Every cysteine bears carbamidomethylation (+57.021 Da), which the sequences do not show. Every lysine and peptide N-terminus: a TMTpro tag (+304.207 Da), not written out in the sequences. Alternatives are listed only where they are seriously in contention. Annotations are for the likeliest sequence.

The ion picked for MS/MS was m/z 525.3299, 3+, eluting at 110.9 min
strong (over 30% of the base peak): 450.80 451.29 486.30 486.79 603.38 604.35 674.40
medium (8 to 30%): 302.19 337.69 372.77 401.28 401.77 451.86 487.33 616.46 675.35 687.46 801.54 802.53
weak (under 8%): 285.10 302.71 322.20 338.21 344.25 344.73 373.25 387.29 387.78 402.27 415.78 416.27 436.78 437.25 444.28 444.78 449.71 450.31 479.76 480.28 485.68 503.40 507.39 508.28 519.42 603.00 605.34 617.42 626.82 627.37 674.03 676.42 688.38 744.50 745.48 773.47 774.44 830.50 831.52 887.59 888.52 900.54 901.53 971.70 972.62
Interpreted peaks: 322.20 [y(2)], 603.38 [y(5)], 302.19 [y(5)^2], 674.40 [y(6)], 337.69 [y(6)^2], 773.47 [y(7)], 387.29 [y(7)^2], 830.50 [y(8)], 415.78 [y(8)^2], 887.59 [y(9)], 444.28 [y(9)^2], 479.76 [y(10)^2], 503.40 [b(2)], 616.46 [b(3)], 687.46 [b(4)], 744.50 [b(5)], 372.77 [b(5)^2], 801.54 [b(6)], 401.28 [b(6)^2], 900.54 [b(7)], 450.80 [b(7)^2], 971.70 [b(8)], 486.30 [b(8)^2], 604.35 [y(5) iso1], 617.42 [b(3) iso1], 675.35 [y(6) iso1], 688.38 [b(4) iso1], 745.48 [b(5) iso1], 802.53 [b(6) iso1], 831.52 [y(8) iso1], 901.53 [b(7) iso1], 972.62 [b(8) iso1]
Interpretation: VVLAGGVAPALFR (prob. 99%)
Formula: C68[13C]7H125N17[15N]2O17; Monoisotopic mass: 1572.9676 Da; Bond coverage: 8 of 12; Source protein: Fermitin family homolog 3 (FERMT3, Q86UX7); Protein positions: 167-179; Protein's organism: Homo sapiens

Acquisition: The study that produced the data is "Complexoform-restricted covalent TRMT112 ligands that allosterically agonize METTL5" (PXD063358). Sample origin: Homo sapiens. Chemical proteomic (activity-based protein profiling) study of bicyclopyrrolidine acrylamide stereoprobes to find proteins they engage stereoselectively in human cancer cells, leading to a TRMT112 ligand that acts only in the METTL5 complex. These runs are fractions of one TMT multiplex from protein-directed ABPP in Ramos cells pretreated with non-alkyne competitors or DMSO and then with stereomatched alkyne probes. Recorded for this sample: strain: Ramos; material: cells; extract: streptavidin enrichment of probe-labelled proteins (protein-directed ABPP); method: TMT multiplex, MS3, Orbitrap; multiplexed conditions: DMSO or competitors FWG-1A, FWG-1B, FWG-2A, FWG-2B (50 µM, 3 h) followed by alkyne probes FWG-3A, FWG-3B, FWG-4A, FWG-4B (10 µM, 1 h); fraction: 01. The protease used was trypsin. Which fragmentation method? CID. The fragment scans are low resolution (about ±0.5 m/z).